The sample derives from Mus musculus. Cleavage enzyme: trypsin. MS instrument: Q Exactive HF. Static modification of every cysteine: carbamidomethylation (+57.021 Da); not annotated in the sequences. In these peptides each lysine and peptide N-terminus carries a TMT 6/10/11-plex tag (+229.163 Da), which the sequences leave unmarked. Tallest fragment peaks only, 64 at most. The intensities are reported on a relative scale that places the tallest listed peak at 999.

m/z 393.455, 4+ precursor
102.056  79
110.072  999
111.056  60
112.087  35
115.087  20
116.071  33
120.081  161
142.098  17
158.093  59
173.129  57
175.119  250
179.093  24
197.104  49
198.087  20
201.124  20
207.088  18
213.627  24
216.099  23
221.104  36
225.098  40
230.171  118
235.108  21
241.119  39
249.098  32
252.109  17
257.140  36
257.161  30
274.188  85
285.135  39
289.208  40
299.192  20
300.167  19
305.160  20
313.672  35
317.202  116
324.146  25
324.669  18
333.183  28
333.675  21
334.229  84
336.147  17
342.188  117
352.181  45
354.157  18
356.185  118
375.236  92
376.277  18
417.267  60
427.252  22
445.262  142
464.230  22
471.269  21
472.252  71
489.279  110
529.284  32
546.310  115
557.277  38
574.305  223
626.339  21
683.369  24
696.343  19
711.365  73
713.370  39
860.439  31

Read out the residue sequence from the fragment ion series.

The neutral mass calculated from the precursor m/z 393.455 and charge 4+ is 1569.791 Da.

Series: y; read from: C-terminus; start: water plus a proton (19.018):
y1 175.119: +156.101 = R
y2 274.188: +99.069 = V
y3 375.236: +101.048 = T
y4 489.279: +114.043 = N
y5 626.339: +137.060 = H
y6 713.370: +87.031 = S
y7 860.439: +147.069 = F
How far from the last y ion to MH+? 710.36 = an unassigned stretch

b ladder from the N-terminus, baseline proton = 1.007:
b1 317.202: +316.195 = S with the terminal +229.16
b2 445.262: +128.060 = Q
b3 574.305: +129.043 = E
b4 711.365: +137.060 = H

The spectrum matches SQEHFSHNTVR, whose calculated mass is 1569.785 Da.

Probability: 99%
Peaks accounted for: imm. E at 102.056; imm. H at 110.072; imm. R-NH3 at 112.087; imm. F at 120.081; y1-NH3 at 158.093; int. TV-CO at 173.129; y1 at 175.119; int. SH-CO at 197.104; int. NT-H2O at 198.087; int. TV at 201.124; int. SH-H2O at 207.088; int. NT at 216.099; int. SH at 225.098; intact tag at 230.171; int. FS at 235.108; int. HN at 252.109; int. HF-CO at 257.140; y2-NH3 at 257.161; y2 at 274.188; int. HF at 285.135; a1 at 289.208; y5-NH3^2+ at 305.160; y5^2+ at 313.672; b1 at 317.202; b4^2+ at 356.185; y3 at 375.236; a2 at 417.267; b2-H2O at 427.252; b2 at 445.262; b6-H2O^2+ at 464.230; y4-H2O at 471.269; y4-NH3 at 472.252; y4 at 489.279; a3 at 546.310; b3-NH3 at 557.277; b3 at 574.305; y5 at 626.339; a4 at 683.369; y6-NH3 at 696.343; b4 at 711.365; y6 at 713.370; y7 at 860.439